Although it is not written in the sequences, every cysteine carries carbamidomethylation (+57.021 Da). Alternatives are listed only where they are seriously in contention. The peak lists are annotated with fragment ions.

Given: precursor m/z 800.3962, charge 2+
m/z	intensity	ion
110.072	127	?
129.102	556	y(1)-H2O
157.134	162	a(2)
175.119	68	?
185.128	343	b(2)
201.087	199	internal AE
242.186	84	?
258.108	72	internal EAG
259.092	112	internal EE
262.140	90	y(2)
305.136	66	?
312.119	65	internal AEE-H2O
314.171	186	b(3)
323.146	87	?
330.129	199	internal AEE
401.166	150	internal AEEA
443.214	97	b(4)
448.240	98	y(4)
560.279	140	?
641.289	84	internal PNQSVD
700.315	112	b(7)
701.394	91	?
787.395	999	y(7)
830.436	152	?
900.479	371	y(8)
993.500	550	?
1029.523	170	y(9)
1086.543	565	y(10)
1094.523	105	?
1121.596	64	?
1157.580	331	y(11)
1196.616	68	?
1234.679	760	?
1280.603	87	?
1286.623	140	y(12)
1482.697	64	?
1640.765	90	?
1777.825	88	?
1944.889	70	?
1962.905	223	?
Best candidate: IAEEAGELPNQSVDK
Assignment confidence: almost certain
PTMs: none; Calculated monoisotopic mass: 1598.7788 Da; Precursor mass error: -0.6 ppm; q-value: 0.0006; Measured neutral mass: 1598.778 Da; Order taken from the database: I1-A2, P9-Q11, S12-V13, D14-K15

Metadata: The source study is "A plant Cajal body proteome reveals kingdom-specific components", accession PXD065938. The sample material stems from Nicotiana benthamiana. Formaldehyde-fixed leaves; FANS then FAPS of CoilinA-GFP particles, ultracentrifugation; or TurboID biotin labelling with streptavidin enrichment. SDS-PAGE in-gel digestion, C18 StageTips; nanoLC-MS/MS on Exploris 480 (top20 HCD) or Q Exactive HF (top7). The sample: material: leaf; extract: streptavidin-enriched biotinylated proteins; treatment: biotin labelling; method: Q Exactive HF, top7; pooled peak list. Protease used: trypsin. Multiply charged fragments may be listed at their singly charged m/z, since the data were charge-deconvoluted.